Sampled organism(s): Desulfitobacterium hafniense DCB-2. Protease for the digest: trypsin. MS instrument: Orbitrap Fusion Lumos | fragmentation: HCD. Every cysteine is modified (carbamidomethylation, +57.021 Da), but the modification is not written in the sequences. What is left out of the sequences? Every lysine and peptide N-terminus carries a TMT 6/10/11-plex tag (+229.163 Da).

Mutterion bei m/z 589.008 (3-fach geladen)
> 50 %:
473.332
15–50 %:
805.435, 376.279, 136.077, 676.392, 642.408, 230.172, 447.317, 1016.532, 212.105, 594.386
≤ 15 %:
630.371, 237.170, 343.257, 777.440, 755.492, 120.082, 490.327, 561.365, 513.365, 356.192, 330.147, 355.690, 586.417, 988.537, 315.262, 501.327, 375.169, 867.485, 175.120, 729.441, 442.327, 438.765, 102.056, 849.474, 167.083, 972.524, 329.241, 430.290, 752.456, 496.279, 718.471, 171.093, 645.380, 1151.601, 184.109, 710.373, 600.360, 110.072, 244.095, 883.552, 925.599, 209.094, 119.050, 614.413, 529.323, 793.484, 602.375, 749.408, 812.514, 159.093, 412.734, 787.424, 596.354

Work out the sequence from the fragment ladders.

The precursor, m/z 589.008 with charge state 3+, has neutral mass 1764.002 Da.

y ions, from the C-terminus, starting at water plus a proton (19.018):
y1 376.279: +357.261 = K(+229.16)
y2 473.332: +97.053 = P
y3 586.417: +113.085 = L/I
Remainder from the last y ion to MH+: 1178.59 = a gap that this step does not resolve

b series, N-terminal end first, starting from the mass of a proton (1.007):
b1 343.257: +342.250 = L/I with the terminal +229.16
b2 490.327: +147.070 = F
b3 561.365: +71.038 = A
b4 676.392: +115.027 = D
b5 805.435: +129.043 = E
b7 1016.532: +211.097 = possibly N + P (order not shown)

Given the precursor mass, the b ion at 1016.532 and the y ion at 586.417 break bonds that are 163.07 apart: Y

From these steps alone: LFADE[gap 211.097]YLPK. L = Leu or Ile.

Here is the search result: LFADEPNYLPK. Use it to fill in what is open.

The gap of 211.097 is PN, calculated 211.096.
Its calculated mass is 1763.986 Da, and the precursor gives 1764.002.

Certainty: 99%
Peaks accounted for:
102.056 immonium E
120.082 immonium F
136.077 immonium Y
184.109 internal PN-CO
212.105 internal PN
230.172 tag ion
237.170 y2++
315.262 a1
343.257 b1
375.169 internal PNY
376.279 y1
473.332 y2
490.327 b2
561.365 b3
586.417 y3
676.392 b4
777.440 a5
787.424 b5-H2O
805.435 b5
988.537 a7
1016.532 b7
Apparently also in the isolation window: VAEALVLHEISTGASNDLER (4+, m/z 589.07): y1 175.120, b3 529.323, b4 600.360, b6 812.514, b7 925.599